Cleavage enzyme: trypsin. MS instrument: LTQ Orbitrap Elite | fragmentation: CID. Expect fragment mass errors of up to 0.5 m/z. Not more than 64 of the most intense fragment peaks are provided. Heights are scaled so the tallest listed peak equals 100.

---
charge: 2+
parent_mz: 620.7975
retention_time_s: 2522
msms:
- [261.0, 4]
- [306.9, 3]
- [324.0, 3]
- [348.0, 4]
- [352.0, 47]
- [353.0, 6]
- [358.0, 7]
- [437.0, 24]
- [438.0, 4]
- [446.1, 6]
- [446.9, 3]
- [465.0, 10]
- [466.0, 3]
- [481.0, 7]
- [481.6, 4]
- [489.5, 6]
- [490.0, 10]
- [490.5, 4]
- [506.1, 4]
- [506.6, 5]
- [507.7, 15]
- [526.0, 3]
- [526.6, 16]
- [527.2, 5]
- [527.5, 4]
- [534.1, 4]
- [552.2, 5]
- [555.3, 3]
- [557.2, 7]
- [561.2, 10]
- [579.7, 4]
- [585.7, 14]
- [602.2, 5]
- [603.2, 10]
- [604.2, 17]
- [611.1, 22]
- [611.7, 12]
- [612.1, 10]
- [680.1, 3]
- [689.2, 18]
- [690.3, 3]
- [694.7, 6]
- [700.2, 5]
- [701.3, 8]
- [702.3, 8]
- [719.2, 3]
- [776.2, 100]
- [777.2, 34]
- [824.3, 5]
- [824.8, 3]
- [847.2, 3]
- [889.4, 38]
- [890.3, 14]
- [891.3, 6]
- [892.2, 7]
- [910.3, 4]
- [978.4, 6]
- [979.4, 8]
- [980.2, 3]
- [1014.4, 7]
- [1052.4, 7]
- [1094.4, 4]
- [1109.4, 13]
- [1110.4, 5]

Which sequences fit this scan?
MGYISQDDLAK
Estimated confidence: near certain

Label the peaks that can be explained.
- 776.2: y7
- 352.0: b3
- 889.4: y8
- 777.2: y7+i
- 437.0: a4
- 689.2: y6
- 526.6: y9²⁺
- 890.3: y8+i
- 1109.4: y10
- 611.7: parent-H2O²⁺
- 561.2: y5
- 465.0: b4
- 892.2: b8-H2O
- 1052.4: y9
- 446.1: y4
- 353.0: b3+i
- 552.2: b5
- 1110.4: y10+i
- 1094.4: b10
- 910.3: b8
- 534.1: b5-H2O
- 324.0: a3
- 680.1: b6
- 690.3: y6+i
- 466.0: b4+i
- 555.3: y10²⁺

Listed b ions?
b3, b4, b5, b6, b8 and b10.